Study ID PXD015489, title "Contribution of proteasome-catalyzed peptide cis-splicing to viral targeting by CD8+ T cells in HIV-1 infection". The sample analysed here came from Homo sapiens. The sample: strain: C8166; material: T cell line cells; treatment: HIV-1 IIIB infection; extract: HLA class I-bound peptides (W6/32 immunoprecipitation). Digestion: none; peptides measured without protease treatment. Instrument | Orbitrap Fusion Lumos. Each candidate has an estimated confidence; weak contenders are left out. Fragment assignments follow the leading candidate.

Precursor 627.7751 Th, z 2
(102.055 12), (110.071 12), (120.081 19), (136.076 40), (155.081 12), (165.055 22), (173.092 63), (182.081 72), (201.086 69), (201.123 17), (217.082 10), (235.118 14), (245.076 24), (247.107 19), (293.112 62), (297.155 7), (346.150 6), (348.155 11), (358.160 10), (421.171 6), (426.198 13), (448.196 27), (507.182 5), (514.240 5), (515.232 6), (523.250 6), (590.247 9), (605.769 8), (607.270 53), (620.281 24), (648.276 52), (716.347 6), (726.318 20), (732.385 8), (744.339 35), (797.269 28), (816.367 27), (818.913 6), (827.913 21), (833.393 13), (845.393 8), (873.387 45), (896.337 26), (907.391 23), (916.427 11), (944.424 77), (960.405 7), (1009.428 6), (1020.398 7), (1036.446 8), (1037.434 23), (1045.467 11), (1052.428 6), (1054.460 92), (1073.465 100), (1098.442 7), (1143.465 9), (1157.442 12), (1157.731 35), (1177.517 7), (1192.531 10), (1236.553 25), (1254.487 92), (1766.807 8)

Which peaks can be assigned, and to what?
182.081 y1
607.270 y5
907.391 y7
1054.460 y8
201.086 b2
348.155 b3
648.276 b5
816.367 b7
944.424 b8
1073.465 b9
293.112 y2-H2O
421.171 y3-H2O
590.247 y5-NH3
726.318 y6-H2O
1036.446 y8-H2O
1037.434 y8-NH3
173.092 a2
620.281 a5
916.427 a8
1045.467 a9
235.118 internal HP
297.155 internal PAQ
426.198 internal PAQE
448.196 internal FYH
102.055 immonium E
110.071 immonium H
120.081 immonium F
136.076 immonium Y

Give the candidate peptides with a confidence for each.
AEFYHPAQEY
Certainty: secure
Competing matches: none close

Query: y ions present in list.
y1, y5, y7 and y8.

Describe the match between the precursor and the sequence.
theoretical_mz=627.7749; error=+0.3 ppm.